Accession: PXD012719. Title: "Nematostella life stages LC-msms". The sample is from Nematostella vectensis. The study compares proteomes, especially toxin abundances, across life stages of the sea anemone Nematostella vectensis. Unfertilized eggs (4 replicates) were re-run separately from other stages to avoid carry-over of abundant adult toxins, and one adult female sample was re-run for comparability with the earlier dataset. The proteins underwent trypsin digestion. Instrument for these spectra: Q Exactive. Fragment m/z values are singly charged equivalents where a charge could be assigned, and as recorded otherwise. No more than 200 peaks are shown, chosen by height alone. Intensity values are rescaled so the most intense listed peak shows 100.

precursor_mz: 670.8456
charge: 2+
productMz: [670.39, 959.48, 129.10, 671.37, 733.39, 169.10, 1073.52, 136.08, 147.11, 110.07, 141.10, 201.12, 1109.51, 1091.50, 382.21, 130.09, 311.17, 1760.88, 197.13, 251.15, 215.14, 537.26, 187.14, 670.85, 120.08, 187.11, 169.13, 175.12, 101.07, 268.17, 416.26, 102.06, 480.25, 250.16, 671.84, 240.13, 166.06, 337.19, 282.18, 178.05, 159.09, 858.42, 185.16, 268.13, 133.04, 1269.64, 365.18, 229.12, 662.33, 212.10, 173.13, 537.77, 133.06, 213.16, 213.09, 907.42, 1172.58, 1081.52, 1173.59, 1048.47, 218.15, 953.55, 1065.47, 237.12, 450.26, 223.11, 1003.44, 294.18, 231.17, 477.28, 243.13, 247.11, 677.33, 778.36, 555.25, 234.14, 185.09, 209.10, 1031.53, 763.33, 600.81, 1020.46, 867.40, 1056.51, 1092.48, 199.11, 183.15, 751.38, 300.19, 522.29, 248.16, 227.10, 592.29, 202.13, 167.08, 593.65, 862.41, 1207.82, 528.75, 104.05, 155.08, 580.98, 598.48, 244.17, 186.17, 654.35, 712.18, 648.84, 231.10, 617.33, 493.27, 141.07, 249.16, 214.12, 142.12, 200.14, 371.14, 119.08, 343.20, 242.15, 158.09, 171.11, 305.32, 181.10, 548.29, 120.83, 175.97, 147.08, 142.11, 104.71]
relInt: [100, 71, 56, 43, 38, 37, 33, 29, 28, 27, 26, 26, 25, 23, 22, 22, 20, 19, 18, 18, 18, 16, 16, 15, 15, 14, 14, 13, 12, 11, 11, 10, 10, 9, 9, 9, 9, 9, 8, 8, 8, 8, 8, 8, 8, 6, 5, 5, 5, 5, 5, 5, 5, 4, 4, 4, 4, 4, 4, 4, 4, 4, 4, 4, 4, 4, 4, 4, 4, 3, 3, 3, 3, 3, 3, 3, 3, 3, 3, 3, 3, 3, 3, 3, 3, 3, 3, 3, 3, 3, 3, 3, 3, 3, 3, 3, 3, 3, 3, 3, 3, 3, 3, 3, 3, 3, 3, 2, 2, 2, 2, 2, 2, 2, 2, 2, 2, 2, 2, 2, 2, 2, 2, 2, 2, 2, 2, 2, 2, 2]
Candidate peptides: {"APVNPEPWTTTK": "99%"}
Mods: none | Elemental formula: C61H93N15O19 | Error: -0.4 ppm | Cleavages seen: 9 of 11 | From protein: Carboxylic ester hydrolase (NEMVEDRAFT_v1g31599, A7RN07) | Residues: 41-52 | Organism: Nematostella vectensis | Precursor neutral mass: 1339.677 Da | Stretches of unproven order: P7-W8
Annotation: 102.06 (imm E), 129.10 (y1-H2O), 130.09 (y1-NH3), 141.10 (a2), 142.11 (a2 iso1), 147.11 (y1), 159.09 (imm W), 169.10 (b2), 248.16 (y2), 250.16 (b3-H2O), 268.17 (b3), 311.17 (internal-PVN), 365.18 (b4-NH3), 382.21 (b4), 450.26 (y4), 480.25 (y8 2+), 528.75 (y9-NH3 2+), 537.26 (y9 2+), 662.33 (prec-NH3 2+), 670.85 (prec 2+), 733.39 (y6), 862.41 (y7), 959.48 (y8), 1056.51 (y9-NH3), 1073.52 (y9), 1172.58 (y10), 1269.64 (y11)